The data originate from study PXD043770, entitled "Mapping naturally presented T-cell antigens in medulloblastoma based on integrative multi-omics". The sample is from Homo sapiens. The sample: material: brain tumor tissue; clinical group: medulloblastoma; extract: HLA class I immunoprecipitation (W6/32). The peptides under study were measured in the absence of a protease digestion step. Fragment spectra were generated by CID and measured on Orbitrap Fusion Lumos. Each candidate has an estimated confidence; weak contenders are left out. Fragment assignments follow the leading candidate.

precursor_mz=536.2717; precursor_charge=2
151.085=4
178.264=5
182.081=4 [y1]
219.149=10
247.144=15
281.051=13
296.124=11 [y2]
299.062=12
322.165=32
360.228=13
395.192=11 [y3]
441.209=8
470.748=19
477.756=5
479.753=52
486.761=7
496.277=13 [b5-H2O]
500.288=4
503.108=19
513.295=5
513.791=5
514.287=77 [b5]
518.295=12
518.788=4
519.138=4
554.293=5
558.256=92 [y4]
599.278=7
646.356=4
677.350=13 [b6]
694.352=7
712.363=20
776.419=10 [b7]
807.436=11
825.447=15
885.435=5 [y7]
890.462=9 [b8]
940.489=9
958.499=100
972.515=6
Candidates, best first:
* SVVDIYVNY (confidence 99%)
Mods: none
Chemical formula: C50H74N10O16
Calculated mass: 1070.5284 Da
Precursor error: +0.4 ppm
Share of listed intensity explained: 36%
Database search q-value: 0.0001
Protein: Brefeldin A-inhibited guanine nucleotide-exchange protein 1 (ARFGEF1, Q9Y6D6)
Residues the ladder does not order: S1-V2, V3-I5